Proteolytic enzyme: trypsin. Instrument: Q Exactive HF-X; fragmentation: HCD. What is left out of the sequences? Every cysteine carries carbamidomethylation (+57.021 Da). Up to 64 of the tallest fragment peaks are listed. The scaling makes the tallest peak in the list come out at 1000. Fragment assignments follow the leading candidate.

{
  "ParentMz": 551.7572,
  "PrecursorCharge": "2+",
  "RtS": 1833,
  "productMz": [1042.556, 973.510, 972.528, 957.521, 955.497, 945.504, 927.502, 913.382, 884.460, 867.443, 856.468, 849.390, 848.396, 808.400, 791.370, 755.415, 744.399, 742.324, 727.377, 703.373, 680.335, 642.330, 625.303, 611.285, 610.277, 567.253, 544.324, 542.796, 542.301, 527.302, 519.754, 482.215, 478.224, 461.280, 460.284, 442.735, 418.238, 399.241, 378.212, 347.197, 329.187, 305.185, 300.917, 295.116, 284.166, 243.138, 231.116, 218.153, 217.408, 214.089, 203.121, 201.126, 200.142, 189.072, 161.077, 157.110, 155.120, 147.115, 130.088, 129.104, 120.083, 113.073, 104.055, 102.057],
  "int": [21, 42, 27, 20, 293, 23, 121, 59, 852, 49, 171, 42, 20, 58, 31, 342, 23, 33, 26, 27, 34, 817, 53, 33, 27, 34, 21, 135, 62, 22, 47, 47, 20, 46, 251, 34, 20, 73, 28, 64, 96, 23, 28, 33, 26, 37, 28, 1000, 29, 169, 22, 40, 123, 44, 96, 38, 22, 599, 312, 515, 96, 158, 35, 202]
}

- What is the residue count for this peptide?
  A total of 9 residues.

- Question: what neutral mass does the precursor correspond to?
  That works out to 1101.500 Da: (m/z − 1.00728) × 2.

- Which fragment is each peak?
  m/z 147.115: y(1) +K
m/z 218.153: y(2) +A
m/z 305.185: y(3) +S
m/z 567.253: y(5) +M[Oxidation]D
m/z 680.335: y(6) +L
m/z 808.400: y(7) +Q
m/z 478.224: y(8)^2 +M[Oxidation]
m/z 295.116: b(2) +FM[Oxidation]
m/z 129.104: y(1)-H2O
m/z 130.088: y(1)-NH3
m/z 200.142: y(2)-H2O
m/z 201.126: y(2)-NH3
m/z 744.399: y(7)-CH4SO
m/z 791.370: y(7)-NH3
m/z 231.116: b(2)-CH4SO
m/z 519.754: precursor-CH4SO^2
m/z 104.055: immonium M
m/z 120.083: immonium F

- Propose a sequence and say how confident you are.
  1) FM[Oxidation]QLM[Oxidation]DSAK, probability 0.99

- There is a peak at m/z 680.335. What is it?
  m/z 680.335 is assigned as y(6), that is, the last 6 residues (LMDSAK), charge 1+.

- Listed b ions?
  b2.